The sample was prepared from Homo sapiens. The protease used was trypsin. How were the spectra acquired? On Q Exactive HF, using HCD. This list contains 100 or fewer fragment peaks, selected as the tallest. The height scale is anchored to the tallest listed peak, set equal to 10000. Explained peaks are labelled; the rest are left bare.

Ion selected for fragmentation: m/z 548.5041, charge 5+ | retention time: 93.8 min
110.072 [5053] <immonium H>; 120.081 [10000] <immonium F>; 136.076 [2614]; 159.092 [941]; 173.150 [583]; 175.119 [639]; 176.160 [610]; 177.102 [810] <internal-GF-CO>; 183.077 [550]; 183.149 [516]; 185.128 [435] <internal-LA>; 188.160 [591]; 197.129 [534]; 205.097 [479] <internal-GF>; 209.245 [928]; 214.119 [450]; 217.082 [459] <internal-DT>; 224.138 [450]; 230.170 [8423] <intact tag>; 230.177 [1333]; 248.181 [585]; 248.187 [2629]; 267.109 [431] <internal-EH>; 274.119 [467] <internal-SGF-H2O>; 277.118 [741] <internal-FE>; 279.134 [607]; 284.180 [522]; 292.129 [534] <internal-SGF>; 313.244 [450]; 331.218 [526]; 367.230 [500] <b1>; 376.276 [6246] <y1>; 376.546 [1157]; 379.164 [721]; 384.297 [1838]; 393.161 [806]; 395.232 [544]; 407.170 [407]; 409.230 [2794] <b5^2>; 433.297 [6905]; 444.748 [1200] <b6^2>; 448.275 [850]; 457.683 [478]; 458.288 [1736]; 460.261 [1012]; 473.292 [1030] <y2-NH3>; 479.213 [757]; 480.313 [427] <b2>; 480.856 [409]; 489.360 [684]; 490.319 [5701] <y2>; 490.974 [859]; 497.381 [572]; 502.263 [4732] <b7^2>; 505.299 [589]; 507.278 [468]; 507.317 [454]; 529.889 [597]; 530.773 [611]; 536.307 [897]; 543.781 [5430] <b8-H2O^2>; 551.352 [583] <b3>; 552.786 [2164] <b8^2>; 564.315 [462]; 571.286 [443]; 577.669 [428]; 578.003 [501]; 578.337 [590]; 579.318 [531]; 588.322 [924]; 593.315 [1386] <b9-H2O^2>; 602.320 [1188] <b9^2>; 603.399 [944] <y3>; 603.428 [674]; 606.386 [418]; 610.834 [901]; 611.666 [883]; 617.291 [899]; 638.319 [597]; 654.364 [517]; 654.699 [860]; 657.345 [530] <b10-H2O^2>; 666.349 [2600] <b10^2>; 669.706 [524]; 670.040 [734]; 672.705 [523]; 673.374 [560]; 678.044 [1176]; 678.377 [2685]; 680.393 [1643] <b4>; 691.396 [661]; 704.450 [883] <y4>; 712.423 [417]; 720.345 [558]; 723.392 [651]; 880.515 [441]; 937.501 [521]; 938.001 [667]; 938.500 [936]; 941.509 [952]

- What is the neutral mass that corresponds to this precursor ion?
  2737.484 Da = 5 × (m/z − 1.00728).

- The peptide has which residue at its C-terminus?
  Lysine, K.

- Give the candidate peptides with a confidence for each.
  #1 (tmt)-HLAEHADTVQLVSGFEATINK(tmt) - 99%